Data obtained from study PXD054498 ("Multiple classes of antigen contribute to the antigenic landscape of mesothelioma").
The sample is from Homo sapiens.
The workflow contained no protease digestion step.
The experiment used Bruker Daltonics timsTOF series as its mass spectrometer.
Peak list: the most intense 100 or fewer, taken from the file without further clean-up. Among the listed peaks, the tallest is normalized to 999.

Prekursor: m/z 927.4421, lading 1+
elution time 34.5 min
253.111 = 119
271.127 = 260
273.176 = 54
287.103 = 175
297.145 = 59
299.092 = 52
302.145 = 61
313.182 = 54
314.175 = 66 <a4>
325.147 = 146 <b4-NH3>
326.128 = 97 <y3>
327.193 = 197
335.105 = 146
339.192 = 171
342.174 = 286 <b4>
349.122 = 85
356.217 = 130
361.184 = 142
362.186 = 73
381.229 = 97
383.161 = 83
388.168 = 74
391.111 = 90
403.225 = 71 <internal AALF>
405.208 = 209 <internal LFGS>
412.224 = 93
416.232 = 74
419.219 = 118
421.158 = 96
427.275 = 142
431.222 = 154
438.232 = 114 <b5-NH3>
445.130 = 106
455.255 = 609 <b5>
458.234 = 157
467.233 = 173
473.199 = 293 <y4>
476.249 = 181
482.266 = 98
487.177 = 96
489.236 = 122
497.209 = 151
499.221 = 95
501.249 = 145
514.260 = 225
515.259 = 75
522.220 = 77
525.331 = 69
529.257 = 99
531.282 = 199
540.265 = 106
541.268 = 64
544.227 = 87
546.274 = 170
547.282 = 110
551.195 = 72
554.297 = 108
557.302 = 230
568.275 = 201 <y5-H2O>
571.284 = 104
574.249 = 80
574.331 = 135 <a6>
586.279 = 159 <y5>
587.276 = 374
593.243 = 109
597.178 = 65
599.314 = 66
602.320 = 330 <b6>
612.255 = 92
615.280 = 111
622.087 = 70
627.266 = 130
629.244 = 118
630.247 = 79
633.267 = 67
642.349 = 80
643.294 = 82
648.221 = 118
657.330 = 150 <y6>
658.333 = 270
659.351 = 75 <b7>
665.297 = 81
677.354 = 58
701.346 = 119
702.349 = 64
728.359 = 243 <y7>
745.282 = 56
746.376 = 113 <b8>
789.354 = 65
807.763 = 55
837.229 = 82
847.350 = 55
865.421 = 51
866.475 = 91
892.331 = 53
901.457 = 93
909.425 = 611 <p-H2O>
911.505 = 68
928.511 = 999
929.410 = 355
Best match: AQAALFGSY [99%]
Mass error: -16.1 ppm | Share of listed intensity explained: 28% | Cleavages seen: 7 of 8 | Protein: DENN domain-containing protein 1B (DENND1B, Q6P3S1) | Location: 333-341 | Taxon: Homo sapiens | Measured neutral mass: 926.435 Da | Residues whose order the peaks leave open: A1-Q2